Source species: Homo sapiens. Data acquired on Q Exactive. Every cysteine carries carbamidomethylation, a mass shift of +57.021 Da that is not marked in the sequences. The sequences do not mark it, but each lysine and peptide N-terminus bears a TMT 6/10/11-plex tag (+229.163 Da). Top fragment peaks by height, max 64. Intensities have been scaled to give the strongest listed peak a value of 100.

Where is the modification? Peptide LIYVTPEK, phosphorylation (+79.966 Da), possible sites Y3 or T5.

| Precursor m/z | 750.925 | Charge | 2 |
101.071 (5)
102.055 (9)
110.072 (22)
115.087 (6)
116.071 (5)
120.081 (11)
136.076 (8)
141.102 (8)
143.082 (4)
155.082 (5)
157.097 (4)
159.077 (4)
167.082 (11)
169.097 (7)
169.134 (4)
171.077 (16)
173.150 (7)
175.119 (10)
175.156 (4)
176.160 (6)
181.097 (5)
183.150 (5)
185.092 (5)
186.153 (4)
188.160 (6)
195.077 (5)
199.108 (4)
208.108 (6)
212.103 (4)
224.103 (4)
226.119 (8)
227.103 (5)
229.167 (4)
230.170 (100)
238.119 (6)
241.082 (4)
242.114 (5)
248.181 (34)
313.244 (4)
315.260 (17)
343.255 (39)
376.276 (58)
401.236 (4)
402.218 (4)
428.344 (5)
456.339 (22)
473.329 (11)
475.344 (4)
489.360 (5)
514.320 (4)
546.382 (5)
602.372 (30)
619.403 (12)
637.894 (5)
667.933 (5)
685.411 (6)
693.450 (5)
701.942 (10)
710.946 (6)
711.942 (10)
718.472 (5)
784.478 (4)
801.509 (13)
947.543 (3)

Assigned site T5: LIYVT[Phospho]PEK. b3 at 619.403 and b4 at 718.472: consistent with T5, not with Y3.

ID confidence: 90%
Alternatives: LLYVT[Phospho]PEK 10%
What each peak is (top candidate):
mz,ion
230.170,tag ion
376.276,y1
343.255,b1
602.372,y3
456.339,b2
315.260,a1
801.509,b5-H3PO4
619.403,b3
701.942,p-H3PO4 2+
102.055,immonium E
136.076,immonium Y
685.411,y4-H3PO4
428.344,a2
718.472,b4
784.478,y5-H3PO4
947.543,y6-H3PO4